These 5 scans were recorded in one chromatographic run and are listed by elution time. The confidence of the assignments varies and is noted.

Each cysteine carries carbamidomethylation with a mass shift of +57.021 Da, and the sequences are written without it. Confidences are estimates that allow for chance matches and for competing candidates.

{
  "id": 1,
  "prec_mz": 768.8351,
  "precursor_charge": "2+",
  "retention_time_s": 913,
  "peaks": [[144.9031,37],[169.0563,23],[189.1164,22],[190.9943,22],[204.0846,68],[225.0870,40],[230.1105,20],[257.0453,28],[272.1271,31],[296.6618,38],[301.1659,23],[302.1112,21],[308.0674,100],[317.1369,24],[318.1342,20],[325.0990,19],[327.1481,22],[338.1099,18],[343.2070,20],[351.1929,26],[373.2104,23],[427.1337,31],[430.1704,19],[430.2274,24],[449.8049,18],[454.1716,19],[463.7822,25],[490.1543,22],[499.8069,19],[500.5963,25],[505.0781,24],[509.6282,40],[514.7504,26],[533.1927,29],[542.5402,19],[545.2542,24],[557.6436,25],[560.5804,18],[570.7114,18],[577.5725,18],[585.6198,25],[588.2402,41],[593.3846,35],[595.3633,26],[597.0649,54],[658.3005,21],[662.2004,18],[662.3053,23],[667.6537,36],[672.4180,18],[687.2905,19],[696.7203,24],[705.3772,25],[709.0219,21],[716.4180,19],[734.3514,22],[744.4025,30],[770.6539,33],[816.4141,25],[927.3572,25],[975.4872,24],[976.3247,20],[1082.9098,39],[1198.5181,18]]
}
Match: unassigned

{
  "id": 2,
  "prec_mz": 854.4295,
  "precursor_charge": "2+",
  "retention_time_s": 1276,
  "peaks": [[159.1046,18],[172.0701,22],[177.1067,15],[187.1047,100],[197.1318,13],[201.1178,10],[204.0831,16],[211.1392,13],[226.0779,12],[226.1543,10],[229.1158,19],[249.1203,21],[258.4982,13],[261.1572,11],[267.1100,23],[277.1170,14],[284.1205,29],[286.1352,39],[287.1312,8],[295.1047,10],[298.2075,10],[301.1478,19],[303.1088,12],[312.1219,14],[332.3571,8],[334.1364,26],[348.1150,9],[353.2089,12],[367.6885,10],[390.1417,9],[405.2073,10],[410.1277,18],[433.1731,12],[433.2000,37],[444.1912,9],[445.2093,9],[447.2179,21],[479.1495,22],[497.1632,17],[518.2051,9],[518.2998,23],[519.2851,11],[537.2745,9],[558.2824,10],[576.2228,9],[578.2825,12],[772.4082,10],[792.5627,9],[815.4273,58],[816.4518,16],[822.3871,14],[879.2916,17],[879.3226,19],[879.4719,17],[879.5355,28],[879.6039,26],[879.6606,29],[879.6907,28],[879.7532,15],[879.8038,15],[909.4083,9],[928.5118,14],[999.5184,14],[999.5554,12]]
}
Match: MYDSVLALPAATQATR (confidence 0.90)
Modifications: none
Ion assignments:
m/z 815.4273: y8
m/z 928.5118: y9 +L
m/z 999.5554: y10 +A
m/z 295.1047: b2 +MY
m/z 410.1277: b3 +D
m/z 497.1632: b4 +S
m/z 558.2824: y5-H2O
m/z 479.1495: b4-H2O
m/z 267.1100: a2

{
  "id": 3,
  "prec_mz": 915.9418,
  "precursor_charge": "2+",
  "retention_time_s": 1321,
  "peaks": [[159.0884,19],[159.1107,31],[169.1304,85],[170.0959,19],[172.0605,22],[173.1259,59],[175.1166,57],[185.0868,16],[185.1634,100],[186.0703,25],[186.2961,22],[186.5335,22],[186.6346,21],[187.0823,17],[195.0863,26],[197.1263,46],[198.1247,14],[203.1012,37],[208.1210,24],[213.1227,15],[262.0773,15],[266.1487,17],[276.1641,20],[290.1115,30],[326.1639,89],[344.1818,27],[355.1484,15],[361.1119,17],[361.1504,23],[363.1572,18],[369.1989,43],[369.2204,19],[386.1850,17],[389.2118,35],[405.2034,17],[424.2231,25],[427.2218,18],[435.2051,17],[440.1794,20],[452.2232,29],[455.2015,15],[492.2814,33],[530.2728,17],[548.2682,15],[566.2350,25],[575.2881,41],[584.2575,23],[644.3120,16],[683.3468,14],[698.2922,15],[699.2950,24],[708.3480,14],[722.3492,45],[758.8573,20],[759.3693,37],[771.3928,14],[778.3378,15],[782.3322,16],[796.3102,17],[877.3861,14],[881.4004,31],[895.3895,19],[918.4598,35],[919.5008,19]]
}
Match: VSQHGSDAVIETDFGLR (confidence 0.90)
Modifications: none
Ion assignments:
m/z 175.1166: y1 +R
m/z 492.2814: y4 +FGL
m/z 708.3480: y6 +TD
m/z 758.8573: y14^2+
m/z 452.2232: b4
m/z 782.3322: b8
m/z 881.4004: b9 +V
m/z 435.2051: b4-NH3
m/z 159.1107: a2
m/z 424.2231: a4

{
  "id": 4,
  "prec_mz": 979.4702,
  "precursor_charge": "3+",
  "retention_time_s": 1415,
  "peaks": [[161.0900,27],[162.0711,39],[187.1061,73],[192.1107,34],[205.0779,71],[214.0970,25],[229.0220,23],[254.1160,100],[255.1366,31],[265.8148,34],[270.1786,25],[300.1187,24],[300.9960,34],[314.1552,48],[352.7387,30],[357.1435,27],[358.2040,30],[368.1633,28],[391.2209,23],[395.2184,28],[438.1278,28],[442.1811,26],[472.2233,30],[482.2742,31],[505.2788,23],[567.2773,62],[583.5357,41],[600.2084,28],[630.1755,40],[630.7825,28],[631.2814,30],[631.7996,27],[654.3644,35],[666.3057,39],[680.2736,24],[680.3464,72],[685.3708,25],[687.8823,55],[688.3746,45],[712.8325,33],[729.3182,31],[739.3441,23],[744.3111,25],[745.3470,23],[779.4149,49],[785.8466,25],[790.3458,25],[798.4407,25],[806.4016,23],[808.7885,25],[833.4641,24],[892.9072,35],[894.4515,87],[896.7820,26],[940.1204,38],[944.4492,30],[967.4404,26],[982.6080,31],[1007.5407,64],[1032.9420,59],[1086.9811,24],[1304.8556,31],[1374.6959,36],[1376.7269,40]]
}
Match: VIGAM[+15.9949]GDSLTAGNGAGSSPGNVLDVLTQYR (confidence 0.60); something unlisted (confidence 0.40)
Ion assignments:
m/z 567.2773: y4
m/z 680.3464: y5 +L
m/z 779.4149: y6 +V
m/z 894.4515: y7 +D
m/z 1007.5407: y8 +L
m/z 1374.6959: y12
m/z 687.8823: y12^2+
m/z 270.1786: b3 +VIG
m/z 944.4492: y19-NH3^2+
m/z 729.3182: b8-H2O
m/z 688.3746: y12^2+ 13C

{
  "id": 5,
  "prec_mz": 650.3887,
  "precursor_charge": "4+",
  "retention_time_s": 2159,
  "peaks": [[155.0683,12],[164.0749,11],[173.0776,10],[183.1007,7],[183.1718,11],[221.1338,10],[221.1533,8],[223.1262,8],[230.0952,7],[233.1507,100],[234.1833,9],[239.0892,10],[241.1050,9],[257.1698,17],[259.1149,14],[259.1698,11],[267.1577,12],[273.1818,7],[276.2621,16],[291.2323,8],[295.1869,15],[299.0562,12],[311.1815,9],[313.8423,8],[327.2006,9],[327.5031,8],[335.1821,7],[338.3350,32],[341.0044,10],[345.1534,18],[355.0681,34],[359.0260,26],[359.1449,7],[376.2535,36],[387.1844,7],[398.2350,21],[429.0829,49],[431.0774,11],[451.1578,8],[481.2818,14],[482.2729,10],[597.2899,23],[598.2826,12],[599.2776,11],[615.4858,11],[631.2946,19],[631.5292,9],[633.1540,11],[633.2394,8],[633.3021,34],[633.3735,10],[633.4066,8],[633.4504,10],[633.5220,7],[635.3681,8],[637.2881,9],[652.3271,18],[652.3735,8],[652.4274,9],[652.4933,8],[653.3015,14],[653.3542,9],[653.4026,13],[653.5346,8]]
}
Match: unknown

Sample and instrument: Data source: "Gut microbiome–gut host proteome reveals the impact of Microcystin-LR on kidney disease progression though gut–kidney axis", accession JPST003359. The study asks how the cyanotoxin microcystin-LR affects chronic kidney disease progression through the gut–kidney axis, using gut microbiome and gut host proteome profiling. Animals were in four groups: control, microcystin-LR exposure, adenine-induced kidney disease, and adenine plus microcystin-LR, with repeat injections per animal. Conditions of this sample: treatment: microcystin-LR. Enzymatic digestion was performed using trypsin.